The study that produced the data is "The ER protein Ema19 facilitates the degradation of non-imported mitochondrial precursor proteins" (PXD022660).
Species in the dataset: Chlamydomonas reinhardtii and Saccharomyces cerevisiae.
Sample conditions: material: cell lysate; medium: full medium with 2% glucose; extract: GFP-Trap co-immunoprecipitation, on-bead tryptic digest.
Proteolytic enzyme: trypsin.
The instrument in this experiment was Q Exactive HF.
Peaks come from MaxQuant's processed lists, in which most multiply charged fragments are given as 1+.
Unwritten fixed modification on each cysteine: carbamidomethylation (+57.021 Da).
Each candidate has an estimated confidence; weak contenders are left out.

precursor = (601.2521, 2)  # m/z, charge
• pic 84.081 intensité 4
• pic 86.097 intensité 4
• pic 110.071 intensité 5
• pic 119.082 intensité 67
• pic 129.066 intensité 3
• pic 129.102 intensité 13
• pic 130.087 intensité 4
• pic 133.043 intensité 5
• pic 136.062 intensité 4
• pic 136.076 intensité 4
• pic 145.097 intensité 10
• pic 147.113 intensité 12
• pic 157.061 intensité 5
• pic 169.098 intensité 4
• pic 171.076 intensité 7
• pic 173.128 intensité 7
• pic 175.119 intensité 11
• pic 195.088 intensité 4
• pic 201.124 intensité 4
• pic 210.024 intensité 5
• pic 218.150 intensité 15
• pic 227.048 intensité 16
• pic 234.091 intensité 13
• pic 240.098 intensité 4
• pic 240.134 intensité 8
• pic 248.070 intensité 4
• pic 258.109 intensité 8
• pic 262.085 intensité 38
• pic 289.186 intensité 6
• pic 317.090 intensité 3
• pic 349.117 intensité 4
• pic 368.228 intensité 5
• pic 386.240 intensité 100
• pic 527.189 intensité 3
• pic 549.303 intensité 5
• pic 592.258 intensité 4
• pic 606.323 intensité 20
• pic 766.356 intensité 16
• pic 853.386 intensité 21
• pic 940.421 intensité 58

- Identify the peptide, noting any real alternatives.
  TCSSCGYPAAK, 0.99

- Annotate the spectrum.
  {"84.081": "immonium K-NH3", "129.102": "y1-H2O", "130.087": "y1-NH3", "133.043": "immonium C(cam)", "136.076": "immonium Y", "147.113": "y1", "169.098": "int. PA", "201.124": "y2-NH3", "218.150": "y2", "234.091": "a2", "240.134": "int. PAA", "248.070": "int. CS", "262.085": "b2", "289.186": "y3", "349.117": "b3", "368.228": "y4-H2O", "386.240": "y4", "549.303": "y5", "606.323": "y6", "766.356": "y7", "853.386": "y8", "940.421": "y9"}

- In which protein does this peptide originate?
  Large ribosomal subunit protein eL37A (RPL37A, P49166, Saccharomyces cerevisiae), residues 33 to 43.

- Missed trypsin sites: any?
  Zero missed sites.

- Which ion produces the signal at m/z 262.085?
  The peak at m/z 262.085 is the ion b2, which here means the first 2 residues (TC), charge 1+.